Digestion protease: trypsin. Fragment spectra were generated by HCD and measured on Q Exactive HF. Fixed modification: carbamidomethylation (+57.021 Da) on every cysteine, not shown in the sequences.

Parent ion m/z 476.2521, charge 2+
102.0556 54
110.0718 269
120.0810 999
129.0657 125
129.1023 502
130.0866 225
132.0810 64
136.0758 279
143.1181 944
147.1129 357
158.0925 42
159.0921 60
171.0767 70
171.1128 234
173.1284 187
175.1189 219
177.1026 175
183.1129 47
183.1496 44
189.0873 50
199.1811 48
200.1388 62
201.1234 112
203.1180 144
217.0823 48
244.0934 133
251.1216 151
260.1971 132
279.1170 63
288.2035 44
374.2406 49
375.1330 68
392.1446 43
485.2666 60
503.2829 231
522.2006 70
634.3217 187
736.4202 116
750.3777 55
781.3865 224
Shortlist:
1. AVFMENIK | 99%
Share of listed intensity explained: 66%; Measured neutral mass: 950.490 Da; Order not fixed by the main ion series: A1-V2
Identified fragments:
102.0556 54 E immonium
110.0718 269 ?
120.0810 999 F immonium
129.0657 125 ?
129.1023 502 y1-H2O
130.0866 225 y1-NH3
132.0810 64 ?
136.0758 279 ?
143.1181 944 a2
147.1129 357 y1
158.0925 42 ?
159.0921 60 ?
171.0767 70 ?
171.1128 234 b2
173.1284 187 ?
175.1189 219 ?
177.1026 175 ?
183.1129 47 ?
183.1496 44 ?
189.0873 50 ?
199.1811 48 ?
200.1388 62 ?
201.1234 112 ?
203.1180 144 ?
217.0823 48 ?
244.0934 133 internal EN
251.1216 151 internal FM-CO
260.1971 132 y2
279.1170 63 internal FM
288.2035 44 ?
374.2406 49 y3
375.1330 68 internal MEN
392.1446 43 ?
485.2666 60 ?
503.2829 231 y4
522.2006 70 internal FMEN
634.3217 187 y5
736.4202 116 ?
750.3777 55 ?
781.3865 224 y6